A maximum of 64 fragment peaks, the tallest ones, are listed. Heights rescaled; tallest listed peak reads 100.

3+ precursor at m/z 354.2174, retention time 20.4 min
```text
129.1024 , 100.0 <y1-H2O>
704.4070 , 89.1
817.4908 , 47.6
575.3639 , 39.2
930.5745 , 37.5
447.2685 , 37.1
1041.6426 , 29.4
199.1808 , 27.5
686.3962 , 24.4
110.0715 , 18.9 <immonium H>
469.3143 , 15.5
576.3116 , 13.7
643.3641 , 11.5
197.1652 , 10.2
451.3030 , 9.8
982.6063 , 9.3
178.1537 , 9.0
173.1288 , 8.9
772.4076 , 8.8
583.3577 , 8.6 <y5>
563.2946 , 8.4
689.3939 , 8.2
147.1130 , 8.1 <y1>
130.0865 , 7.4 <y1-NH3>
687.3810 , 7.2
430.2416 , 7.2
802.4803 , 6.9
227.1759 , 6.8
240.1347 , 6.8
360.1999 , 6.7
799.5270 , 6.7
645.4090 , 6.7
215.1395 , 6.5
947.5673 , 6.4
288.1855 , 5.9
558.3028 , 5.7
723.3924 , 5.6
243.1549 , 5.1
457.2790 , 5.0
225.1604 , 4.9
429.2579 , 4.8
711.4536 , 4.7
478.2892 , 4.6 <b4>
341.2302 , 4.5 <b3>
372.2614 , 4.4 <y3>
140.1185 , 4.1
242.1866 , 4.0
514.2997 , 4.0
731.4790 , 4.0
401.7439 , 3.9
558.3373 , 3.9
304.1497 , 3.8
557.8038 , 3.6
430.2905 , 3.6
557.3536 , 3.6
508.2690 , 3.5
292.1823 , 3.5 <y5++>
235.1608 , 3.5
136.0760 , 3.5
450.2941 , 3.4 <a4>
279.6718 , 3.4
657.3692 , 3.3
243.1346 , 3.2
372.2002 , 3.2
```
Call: RLAHPNKPK
Confidence in the match: favoured, 80%
Lower-ranked matches: RLAHNPKPK, outside chance, 10%

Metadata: The sample derives from Homo sapiens. Conditions of this sample: strain: ECN90 beta-cell line; material: pancreatic beta cells; treatment: interferon-alpha; fraction: odd HPLC fractions pool. Note that the peptides were measured with no protease digestion. MS used: Q Exactive HF.